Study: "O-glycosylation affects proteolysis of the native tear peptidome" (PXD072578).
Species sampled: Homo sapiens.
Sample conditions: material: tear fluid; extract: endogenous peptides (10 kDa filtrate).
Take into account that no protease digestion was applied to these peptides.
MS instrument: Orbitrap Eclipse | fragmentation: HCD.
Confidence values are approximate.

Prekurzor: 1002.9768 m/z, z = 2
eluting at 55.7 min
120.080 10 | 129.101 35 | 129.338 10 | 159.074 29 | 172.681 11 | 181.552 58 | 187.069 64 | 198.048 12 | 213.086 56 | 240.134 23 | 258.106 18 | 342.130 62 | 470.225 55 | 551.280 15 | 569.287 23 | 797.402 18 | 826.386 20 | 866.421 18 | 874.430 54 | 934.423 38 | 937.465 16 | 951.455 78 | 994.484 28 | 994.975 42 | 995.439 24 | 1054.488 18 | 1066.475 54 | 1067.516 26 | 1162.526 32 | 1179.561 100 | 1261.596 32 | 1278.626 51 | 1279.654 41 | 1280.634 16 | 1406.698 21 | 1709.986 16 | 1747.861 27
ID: DAAPDEKVLDSGFREIEN, 90%
Modifications: none
Calculated mass: 2003.9436 Da
Protein's organism: Homo sapiens
Neutral mass: 2003.939 Da
Residues the ladder does not order: D1-A2, P4-K7, S11-N18
Peak annotations: 120.08 immonium F | 159.07 a(2) | 187.07 b(2) | 213.09 int PD | 240.13 int AAP | 258.11 b(3) | 342.13 int PDE | 470.23 int PDEK | 569.29 int PDEKV | 826.39 b(8) | 874.43 y(15)++ | 934.42 y(8)-NH3 | 951.46 y(8) | 994.48 p-NH3++ | 1054.49 b(10) | 1066.48 y(9) | 1162.53 y(10)-NH3 | 1179.56 y(10) | 1261.60 y(11)-NH3 | 1278.63 y(11) | 1747.86 y(15)